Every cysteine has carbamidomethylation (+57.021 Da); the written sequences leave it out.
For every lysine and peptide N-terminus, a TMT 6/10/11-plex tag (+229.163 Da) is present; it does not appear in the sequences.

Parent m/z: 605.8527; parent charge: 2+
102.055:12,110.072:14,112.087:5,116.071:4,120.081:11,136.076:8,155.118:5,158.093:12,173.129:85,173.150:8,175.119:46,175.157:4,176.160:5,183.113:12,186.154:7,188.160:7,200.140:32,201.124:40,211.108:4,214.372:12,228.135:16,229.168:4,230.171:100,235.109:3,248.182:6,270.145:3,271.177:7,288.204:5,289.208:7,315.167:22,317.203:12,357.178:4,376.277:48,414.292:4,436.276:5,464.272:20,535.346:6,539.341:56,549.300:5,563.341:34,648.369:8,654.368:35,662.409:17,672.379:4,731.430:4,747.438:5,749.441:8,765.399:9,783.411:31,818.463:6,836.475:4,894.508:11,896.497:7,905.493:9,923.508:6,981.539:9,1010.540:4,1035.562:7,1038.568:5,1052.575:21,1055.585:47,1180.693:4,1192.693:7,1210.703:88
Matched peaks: y1 +R at 175.119 | y2 +L at 288.204 | y5 +SSS at 549.300 | y6 +V at 648.369 | y7 +V at 747.438 | y8 +F at 894.508 | b1 +S at 317.203 | b2 +F at 464.272 | b3 +V at 563.341 | b4 +V at 662.409 | b5 +S at 749.441 | b6 +S at 836.475 | b7 +S at 923.508 | y1-NH3 at 158.093 | y2-NH3 at 271.177 | b5-H2O at 731.430 | b6-H2O at 818.463 | b7-H2O at 905.493 | a1 at 289.208 | a2 at 436.276 | a3 at 535.346 | precursor at 1210.703 | imm. R-NH3 at 112.087 | imm. F at 120.081 | intact tag at 230.171
Candidate: SFVVSSSLR
Match probability: 99%
Modifications: only the fixed ones; Formula: C51[13C]4H92N13[15N]O16; Mass error: -1.0 ppm; Share of listed intensity explained: 42%; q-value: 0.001; Source protein: Zinc finger protein 668 (ZNF668, Q96K58); Observed mass: 1209.691 Da

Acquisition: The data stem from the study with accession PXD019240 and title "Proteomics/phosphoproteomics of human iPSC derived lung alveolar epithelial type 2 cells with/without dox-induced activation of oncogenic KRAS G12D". The sample was taken from Homo sapiens. The sample: strain: iPSC line with NKX2-1 GFP and SFTPC tdTomato reporters; material: iPSC-derived alveolar epithelial type 2 cells; genotype: doxycycline-inducible KRAS G12D in AAVS1; extract: whole proteome; tmt mix: doxycycline vs vehicle. Digested with trypsin. Acquisition was done on Q Exactive HF-X. Fragments with a clear isotope pattern were recalculated as singly charged ions.